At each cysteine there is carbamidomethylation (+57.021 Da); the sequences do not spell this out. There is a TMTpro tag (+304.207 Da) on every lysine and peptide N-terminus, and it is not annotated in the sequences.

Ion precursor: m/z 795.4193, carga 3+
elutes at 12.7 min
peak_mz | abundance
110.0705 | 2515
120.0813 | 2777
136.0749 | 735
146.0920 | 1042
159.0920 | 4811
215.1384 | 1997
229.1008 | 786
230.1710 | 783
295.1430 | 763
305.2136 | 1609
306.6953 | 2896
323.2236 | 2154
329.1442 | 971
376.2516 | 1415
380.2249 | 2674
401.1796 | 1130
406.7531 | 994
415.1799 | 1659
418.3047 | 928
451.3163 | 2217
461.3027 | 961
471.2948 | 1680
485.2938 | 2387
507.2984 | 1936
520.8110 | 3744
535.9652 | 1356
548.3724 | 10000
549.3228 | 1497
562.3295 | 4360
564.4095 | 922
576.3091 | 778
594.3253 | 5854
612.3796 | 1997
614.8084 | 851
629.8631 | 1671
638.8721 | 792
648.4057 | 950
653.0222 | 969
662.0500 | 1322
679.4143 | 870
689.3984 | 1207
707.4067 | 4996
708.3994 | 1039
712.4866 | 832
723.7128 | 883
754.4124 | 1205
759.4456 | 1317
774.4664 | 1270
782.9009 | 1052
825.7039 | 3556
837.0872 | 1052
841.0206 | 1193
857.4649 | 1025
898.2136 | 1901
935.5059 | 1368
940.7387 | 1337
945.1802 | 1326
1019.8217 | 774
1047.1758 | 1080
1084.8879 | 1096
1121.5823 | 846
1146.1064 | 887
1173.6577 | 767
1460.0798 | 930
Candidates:
1. AMSIPMWVDNVQCPK: 0.99
Modifications: only the fixed ones; Elemental formula: C93[13C]14H172N22[15N]4O28S3; Backbone bonds with an ion: 9 of 14; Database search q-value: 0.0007; Precursor neutral mass: 2383.236 Da
Peaks accounted for: y2 548.3724; b3 594.3253; b4 707.4067; W immonium 159.0920; y1 451.3163; b2 507.2984; int(PMW) 415.1799; tag ion 305.2136; b1 376.2516; b6 935.5059; b4-18 689.3984; int(WVD) 401.1796; y3 708.3994; int(VDN) 329.1442; a4 679.4143; b7 1121.5823; b3-18 576.3091

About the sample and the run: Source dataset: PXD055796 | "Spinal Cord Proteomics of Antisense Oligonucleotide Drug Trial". Species of origin: Homo sapiens. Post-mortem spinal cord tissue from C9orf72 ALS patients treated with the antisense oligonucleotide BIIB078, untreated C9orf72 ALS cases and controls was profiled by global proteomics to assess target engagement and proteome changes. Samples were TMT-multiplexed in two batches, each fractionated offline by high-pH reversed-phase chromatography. Sample details: run type: fraction series; material: spinal cord tissue; extract: high-pH reversed-phase peptide fraction; fraction: 23. Proteolytic enzyme: trypsin. Measured on Orbitrap Astral (HCD).